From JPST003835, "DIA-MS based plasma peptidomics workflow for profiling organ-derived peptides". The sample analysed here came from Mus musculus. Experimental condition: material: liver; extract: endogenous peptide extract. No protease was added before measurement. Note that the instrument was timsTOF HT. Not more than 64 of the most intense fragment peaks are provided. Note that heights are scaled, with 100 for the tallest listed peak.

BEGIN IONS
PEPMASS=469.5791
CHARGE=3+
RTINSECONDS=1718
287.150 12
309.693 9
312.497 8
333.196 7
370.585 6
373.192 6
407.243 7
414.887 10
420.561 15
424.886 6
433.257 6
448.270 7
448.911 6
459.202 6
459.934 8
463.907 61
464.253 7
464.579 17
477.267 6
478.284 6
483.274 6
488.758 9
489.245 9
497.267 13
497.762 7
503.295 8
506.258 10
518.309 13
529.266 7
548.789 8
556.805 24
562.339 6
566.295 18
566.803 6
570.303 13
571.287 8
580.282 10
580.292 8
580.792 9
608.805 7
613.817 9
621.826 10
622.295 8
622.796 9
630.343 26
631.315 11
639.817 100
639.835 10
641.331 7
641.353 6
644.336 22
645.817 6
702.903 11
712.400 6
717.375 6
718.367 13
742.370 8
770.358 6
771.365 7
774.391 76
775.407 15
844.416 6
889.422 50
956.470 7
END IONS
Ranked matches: {"KGFGKDGFRFFT": 0.99}
PTMs: none; Formula: C68H95N17O16; Matched intensity: 45%; Backbone bonds with an ion: 8 of 11; Source protein: Pyridoxine-5'-phosphate oxidase (Pnpo, Q91XF0); Organism: Mus musculus; Neutral mass: 1405.715 Da; Residues whose order the peaks leave open: G2-F3, G4-K5
Identified fragments: 333.196 [b3], 373.192 [b4-NH3], 463.907 [prec-NH3³⁺], 488.758 [b9-NH3²⁺], 497.267 [b9²⁺], 518.309 [b5], 529.266 [y9-NH3²⁺], 570.303 [y4], 639.817 [y11²⁺], 644.336 [b11²⁺], 717.375 [y5], 774.391 [y6], 889.422 [y7]